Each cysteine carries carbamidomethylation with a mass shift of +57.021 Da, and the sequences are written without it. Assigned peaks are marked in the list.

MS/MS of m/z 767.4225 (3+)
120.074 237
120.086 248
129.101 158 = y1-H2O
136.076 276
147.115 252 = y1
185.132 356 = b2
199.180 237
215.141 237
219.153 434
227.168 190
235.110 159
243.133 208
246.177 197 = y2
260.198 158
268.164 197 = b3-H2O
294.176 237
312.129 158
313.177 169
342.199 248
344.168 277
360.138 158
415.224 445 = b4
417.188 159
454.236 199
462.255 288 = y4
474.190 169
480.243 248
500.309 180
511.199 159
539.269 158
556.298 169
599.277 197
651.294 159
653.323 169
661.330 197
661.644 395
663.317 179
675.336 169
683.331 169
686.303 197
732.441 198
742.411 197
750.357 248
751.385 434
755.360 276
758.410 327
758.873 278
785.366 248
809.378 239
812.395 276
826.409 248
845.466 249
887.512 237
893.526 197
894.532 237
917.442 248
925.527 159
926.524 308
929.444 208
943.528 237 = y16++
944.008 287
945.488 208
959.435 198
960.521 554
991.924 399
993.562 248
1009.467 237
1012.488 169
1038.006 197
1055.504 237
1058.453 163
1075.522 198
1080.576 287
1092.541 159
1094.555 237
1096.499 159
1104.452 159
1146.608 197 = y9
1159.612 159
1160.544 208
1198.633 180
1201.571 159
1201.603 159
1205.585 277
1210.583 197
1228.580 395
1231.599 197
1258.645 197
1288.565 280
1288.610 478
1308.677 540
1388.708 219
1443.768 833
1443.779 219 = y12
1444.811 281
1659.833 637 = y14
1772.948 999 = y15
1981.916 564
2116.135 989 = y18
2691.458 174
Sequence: IATEILTDPSLKEQWLTDVK
Match confidence: fairly high
Close rivals: none
Mods: none; Bond coverage: 9 of 19; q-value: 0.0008; Order taken from the database: I1-A2, T3-E4, T7-D8, P9-L11, K12-L16, T17-D18

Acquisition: The material is from Strongyloides stercoralis. The sample: material: infective third-stage larvae (iL3); time: 3 days agar plate culture; extract: RapiGest SF in TEAB lysate, tryptic digest. The protein sample was treated with trypsin for digestion. Mass spectrometer used: TripleTOF 5600.